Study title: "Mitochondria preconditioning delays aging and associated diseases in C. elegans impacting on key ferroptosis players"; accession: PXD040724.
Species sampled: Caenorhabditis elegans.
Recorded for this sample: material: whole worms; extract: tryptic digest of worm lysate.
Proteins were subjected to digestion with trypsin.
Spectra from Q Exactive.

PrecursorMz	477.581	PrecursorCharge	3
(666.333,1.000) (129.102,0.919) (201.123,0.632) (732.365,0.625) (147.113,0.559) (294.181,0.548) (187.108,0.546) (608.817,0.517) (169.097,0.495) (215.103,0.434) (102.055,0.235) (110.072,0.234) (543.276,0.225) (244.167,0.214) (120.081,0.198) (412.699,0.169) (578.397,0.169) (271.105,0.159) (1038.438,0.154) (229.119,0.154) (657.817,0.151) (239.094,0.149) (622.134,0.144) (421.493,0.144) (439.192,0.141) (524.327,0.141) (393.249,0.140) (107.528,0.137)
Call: VDIENKSDHVFK, probability 99%
Modifications: none
Formula: C63H99N17O21
Share of listed intensity explained: 78%
Bond coverage: 6 of 11
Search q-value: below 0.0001
Measured neutral mass: 1429.721 Da
Peak annotations:
147.113 → y1
294.181 → y2
393.249 → y3
732.365 → y6
608.817 → y10^2
666.333 → y11^2
215.103 → b2
129.102 → y1-H2O
543.276 → y9-H2O^2
657.817 → y11-NH3^2
187.108 → a2
201.123 → internal DI-CO
229.119 → internal DI
439.192 → internal SDHV
102.055 → Imm-E
110.072 → Imm-H
120.081 → Imm-F